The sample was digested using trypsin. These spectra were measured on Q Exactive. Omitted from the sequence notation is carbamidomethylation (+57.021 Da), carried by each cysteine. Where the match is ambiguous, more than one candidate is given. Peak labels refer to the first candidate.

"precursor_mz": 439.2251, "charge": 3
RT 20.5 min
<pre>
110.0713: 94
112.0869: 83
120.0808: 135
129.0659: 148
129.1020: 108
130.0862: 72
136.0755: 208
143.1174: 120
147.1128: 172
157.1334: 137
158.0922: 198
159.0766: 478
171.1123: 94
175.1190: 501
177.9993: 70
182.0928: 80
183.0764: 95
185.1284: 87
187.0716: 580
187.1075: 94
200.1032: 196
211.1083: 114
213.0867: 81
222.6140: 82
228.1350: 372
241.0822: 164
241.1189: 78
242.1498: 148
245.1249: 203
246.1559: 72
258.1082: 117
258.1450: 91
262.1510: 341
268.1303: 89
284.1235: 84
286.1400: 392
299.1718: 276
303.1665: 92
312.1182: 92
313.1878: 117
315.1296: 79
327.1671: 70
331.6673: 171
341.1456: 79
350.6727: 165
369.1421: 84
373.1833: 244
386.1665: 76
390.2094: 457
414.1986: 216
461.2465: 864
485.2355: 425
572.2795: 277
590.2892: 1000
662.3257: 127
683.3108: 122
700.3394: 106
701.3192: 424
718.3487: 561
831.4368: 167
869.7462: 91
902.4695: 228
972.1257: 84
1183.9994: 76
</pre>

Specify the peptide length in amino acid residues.
It has 12 residues.

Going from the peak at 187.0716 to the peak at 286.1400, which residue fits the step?
Delta = 99.0684; match: valine (V) (residue mass 99.0684).

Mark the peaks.
y1 +R 175.1190, y2 +S 262.1510, y3 +Q 390.2094, y4 +A 461.2465, y5 +E 590.2892, y6 +Q 718.3487, y7 +L 831.4368, y8 +A 902.4695, b2 +DA 187.0716, b3 +V 286.1400, b4 +Q 414.1986, b5 +A 485.2355, y1-NH3 158.0922, y2-NH3 245.1249, y3-NH3 373.1833, y4-NH3²⁺ 222.6140, y5-H2O 572.2795, y6-H2O 700.3394, y6-NH3 701.3192, y6-H2O²⁺ 350.6727, b3-H2O 268.1303, a2 159.0766, a3 258.1450, int(AV-CO) 143.1174, int(AL-CO) 157.1334, int(AV) 171.1123, int(AL) 185.1284, int(QA) 200.1032, int(VQ) 228.1350, int(LQ) 242.1498, int(QE) 258.1082, int(AVQ) 299.1718, int(QAL) 313.1878, R-NH3 immonium 112.0869

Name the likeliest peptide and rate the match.
DAVQALQEAQSR (prob. 99%)

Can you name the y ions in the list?
y1, y2, y3, y4, y5, y6, y7 and y8.